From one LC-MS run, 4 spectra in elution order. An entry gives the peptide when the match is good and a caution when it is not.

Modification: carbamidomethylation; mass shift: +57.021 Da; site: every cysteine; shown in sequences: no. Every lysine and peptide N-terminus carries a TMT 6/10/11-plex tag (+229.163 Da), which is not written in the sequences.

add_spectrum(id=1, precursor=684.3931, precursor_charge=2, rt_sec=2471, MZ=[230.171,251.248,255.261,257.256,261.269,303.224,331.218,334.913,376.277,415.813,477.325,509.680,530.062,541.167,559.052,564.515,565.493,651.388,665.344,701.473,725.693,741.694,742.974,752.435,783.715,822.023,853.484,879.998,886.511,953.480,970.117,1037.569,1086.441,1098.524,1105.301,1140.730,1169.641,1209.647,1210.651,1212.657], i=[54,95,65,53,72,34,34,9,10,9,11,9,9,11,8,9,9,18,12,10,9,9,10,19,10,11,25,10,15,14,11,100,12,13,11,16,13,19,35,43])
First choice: TPSTTSSTK
Est. probability: 0.90
Intensity explained: 32%
Annotation: y8 at 1037.569, whole tag at 230.171, a1 at 303.224, b1 at 331.218, y6 at 853.484, y5 at 752.435, y4 at 651.388, y2 at 477.325, y1 at 376.277

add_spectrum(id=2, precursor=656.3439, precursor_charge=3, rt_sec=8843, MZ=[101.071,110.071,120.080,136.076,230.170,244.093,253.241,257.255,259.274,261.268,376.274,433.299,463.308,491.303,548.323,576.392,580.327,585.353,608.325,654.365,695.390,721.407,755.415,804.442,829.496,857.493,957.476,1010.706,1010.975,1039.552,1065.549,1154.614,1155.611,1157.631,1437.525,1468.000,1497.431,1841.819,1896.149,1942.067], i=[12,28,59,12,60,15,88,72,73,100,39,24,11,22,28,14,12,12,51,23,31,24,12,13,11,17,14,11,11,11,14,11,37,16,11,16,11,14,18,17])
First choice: FSGSITENFTYDK
Est. probability: 0.98
Intensity explained: 32%
Annotation: whole tag at 230.170, Imm-F at 120.080, b4 at 608.325, y1 at 376.274, b5 at 721.407, y3 at 654.365, y2 at 491.303, b8 at 1065.549, b6-H2O at 804.442, a4 at 580.327, Imm-Y at 136.076, y4 at 755.415

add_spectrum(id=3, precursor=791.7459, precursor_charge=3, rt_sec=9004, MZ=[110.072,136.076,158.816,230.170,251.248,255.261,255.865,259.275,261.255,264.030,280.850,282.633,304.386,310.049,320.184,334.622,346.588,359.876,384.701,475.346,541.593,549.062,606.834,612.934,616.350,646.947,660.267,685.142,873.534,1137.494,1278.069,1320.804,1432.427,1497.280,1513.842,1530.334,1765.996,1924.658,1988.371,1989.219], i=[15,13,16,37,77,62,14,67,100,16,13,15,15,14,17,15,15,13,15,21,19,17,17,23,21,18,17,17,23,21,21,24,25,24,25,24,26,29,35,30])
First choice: no confident match

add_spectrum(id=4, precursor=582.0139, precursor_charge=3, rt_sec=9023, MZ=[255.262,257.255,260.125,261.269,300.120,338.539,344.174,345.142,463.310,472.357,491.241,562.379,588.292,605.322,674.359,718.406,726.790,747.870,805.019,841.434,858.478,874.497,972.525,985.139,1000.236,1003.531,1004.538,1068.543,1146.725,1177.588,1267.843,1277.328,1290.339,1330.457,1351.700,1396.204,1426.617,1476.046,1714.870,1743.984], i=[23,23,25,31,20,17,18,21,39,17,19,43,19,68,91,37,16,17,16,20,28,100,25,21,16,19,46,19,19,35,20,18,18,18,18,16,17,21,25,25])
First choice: SLEDIANPIVSK
Est. probability: 0.80
Annotation: b4 at 674.359, y3 at 562.379, y2 at 463.310, b6 at 858.478, b7 at 972.525

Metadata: Material from Mytilus galloprovincialis was analysed. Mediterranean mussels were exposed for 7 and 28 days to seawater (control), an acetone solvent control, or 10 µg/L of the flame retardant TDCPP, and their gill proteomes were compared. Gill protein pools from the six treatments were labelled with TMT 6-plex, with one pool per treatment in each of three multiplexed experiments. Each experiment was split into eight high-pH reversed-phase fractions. Conditions of this sample: run type: fraction series; material: gills; mixed conditions: control, solvent control (acetone) and TDCPP 10 µg/L at 7 and 28 days; extract: high pH reversed-phase peptide fraction; fraction: fraction 5. Digest: trypsin. Recorded on LTQ Orbitrap Elite.